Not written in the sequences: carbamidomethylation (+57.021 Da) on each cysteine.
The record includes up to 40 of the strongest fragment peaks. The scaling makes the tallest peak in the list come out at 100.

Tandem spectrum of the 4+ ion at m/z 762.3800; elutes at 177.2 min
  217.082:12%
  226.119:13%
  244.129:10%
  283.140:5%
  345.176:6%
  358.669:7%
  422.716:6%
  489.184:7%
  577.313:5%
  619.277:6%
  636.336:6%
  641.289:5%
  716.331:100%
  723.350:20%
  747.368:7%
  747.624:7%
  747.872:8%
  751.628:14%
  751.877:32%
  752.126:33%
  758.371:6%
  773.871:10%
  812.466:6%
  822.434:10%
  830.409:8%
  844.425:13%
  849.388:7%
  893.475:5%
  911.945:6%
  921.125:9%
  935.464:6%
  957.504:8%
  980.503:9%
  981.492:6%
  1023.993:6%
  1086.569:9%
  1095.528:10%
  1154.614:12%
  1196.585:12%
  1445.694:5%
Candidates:
1. [Carbamyl]-DKTLKICANHYITPMMELKPNAGSDR [90%]
PTMs: carbamylation on the N-terminus; Formula: C129H212N38O41S3; Share of listed intensity explained: 43%; Bond coverage: 8 of 25; From protein: Ran-specific GTPase-activating protein (RANBP1, P43487); Residues: 93-118; Order not shown by the fragments: D1-H10, P14-E17, N21-R26
Explained peaks: 619.277 y6, 716.331 y7 +P, 358.669 y7++, 844.425 y8 +K, 422.716 y8++, 957.504 y9 +L, 1445.694 y13, 723.350 y13++, 773.871 y14++ +T, 830.409 y15++ +I, 911.945 y16++ +Y, 283.140 internal-PNA, 489.184 internal-PMME

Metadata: The sample under study is from Homo sapiens. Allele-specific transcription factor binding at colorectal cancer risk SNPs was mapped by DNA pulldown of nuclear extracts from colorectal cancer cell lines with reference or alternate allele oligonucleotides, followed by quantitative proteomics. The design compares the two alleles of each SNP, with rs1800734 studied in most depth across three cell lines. Proteolytic enzyme: trypsin. Tandem mass spectra were obtained by HCD.